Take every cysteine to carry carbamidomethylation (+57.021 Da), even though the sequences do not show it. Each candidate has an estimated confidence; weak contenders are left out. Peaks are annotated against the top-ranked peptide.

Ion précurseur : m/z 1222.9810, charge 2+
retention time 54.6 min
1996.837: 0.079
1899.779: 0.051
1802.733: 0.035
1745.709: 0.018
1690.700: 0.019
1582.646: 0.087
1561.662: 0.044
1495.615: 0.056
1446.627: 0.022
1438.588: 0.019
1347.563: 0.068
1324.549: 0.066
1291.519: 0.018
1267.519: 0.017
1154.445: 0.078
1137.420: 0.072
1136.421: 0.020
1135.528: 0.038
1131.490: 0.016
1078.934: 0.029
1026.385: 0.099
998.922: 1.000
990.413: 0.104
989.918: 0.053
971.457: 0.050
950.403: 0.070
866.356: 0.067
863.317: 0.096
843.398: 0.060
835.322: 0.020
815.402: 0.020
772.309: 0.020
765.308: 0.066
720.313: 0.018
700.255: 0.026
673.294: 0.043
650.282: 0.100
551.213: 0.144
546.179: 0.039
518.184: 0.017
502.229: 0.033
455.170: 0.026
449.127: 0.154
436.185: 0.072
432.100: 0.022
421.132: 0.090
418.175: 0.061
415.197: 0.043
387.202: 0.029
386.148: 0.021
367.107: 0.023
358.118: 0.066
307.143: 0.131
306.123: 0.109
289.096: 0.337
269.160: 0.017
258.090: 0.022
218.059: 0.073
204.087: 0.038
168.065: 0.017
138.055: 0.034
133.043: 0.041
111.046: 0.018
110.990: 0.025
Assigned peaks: 133.043 a1; 218.059 b2; 258.090 int. CP; 289.096 b3; 307.143 y2; 386.148 int. GACP; 415.197 int. PPGY; 418.175 y3-H2O; 421.132 a4; 436.185 y3; 449.127 b4; 502.229 int. PPGYS; 518.184 a5; 546.179 b5; 551.213 y4; 650.282 y5; 700.255 b7; 765.308 y6; 835.322 a8; 863.317 b8; 866.356 y7; 950.403 y17²⁺; 989.918 y18-H2O²⁺; 990.413 y18-NH3²⁺; 998.922 y18²⁺; 1026.385 y8; 1078.934 y19²⁺; 1137.420 y9-NH3; 1154.445 y9; 1267.519 y10; 1291.519 b13; 1324.549 y11; 1438.588 y12; 1495.615 y13; 1582.646 y14; 1745.709 y15; 1802.733 y16; 1899.779 y17; 1996.837 y18
Best candidate: CGACPPGYSGNGIQCTDVDECK, 99%
Chemical formula: C96H149N29O38S4
Theoretical neutral mass: 2443.9501 Da
Explained intensity: 81%
Bond coverage: 19 of 21
Species: Homo sapiens
Order not shown by the fragments: C1-G2, C21-K22

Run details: This sample is of Homo sapiens origin. Conditions of this sample: material: intervertebral disc; extract: 4M guanidine hydrochloride extract, tryptic peptides; fraction: high pH reversed-phase fraction 2. Peptides were produced with trypsin as the protease. MS/MS on Orbitrap Fusion Lumos, fragmentation by HCD.